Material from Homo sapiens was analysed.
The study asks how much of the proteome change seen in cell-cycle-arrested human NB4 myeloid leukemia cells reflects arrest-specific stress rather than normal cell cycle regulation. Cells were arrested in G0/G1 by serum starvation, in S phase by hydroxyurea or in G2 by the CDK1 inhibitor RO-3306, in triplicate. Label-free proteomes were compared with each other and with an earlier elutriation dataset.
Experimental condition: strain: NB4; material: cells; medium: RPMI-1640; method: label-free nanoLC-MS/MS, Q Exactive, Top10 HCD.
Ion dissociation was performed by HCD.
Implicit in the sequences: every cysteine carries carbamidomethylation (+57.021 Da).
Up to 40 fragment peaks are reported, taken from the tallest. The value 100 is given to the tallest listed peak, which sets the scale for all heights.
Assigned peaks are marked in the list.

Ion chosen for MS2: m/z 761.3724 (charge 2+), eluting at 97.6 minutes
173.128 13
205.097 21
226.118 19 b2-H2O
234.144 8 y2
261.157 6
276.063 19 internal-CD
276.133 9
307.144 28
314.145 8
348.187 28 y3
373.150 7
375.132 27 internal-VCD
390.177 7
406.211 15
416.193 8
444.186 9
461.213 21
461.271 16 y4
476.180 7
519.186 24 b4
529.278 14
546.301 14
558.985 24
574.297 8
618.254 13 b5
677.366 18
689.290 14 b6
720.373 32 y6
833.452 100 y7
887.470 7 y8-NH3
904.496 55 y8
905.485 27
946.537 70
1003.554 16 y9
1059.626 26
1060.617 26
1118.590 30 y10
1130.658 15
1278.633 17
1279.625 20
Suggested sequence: [+43.0058]-TVCDVALCVINSK
Match confidence: 99%
Modifications: carbamylation on the N-terminus; Chemical formula: C62H108N18O22S2; Calculated monoisotopic mass: 1520.7327 Da; Error: -1.6 ppm; Bonds covered: 8 of 12; From protein: Sister chromatid cohesion protein PDS5 homolog A (PDS5A, Q29RF7); Location: 1077-1089; Species: Homo sapiens; Precursor neutral mass: 1520.730 Da; Residues the ladder does not order: T1-C3, C8-V9, S12-K13